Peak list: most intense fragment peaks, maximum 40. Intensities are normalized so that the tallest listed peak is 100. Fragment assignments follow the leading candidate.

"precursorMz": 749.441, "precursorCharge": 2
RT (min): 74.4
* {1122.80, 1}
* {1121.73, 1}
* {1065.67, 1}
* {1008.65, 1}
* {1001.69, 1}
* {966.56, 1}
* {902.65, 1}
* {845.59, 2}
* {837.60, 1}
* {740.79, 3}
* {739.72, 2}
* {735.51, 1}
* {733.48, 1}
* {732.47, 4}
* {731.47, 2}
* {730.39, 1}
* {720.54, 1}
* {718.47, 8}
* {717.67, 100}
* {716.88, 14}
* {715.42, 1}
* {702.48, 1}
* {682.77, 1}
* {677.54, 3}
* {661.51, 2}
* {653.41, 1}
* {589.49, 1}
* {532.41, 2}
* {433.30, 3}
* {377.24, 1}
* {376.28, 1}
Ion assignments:
| m/z | ion |
|---|---|
| 376.28 | y1 +K[TMT6plex] |
| 433.30 | y2 +G |
| 532.41 | y3 +V |
| 732.47 | y5 +AE |
| 845.59 | y6 +L |
| 966.56 | b6 |
| 1065.67 | b7 +V |
| 733.48 | y5 M+1 |
Peptide matches:
1. [TMT6plex]-M[Oxidation]LYLAEVGK[TMT6plex] (prob. 90%)
Molecular formula: C63[13C]8H118N12[15N]2O18S
Matched intensity: 10%
Backbone bonds with an ion: 5 of 8
Neutral mass: 1496.867 Da
Order taken from the database: M1-Y3, A5-E6

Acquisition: The specimen is from Synechococcus elongatus PCC 7942 = FACHB-805. Digestion was done with trypsin. The instrument was Orbitrap Fusion Lumos, and the fragmentation method was CID. Fragment masses are of low resolution, good to about 0.5 m/z.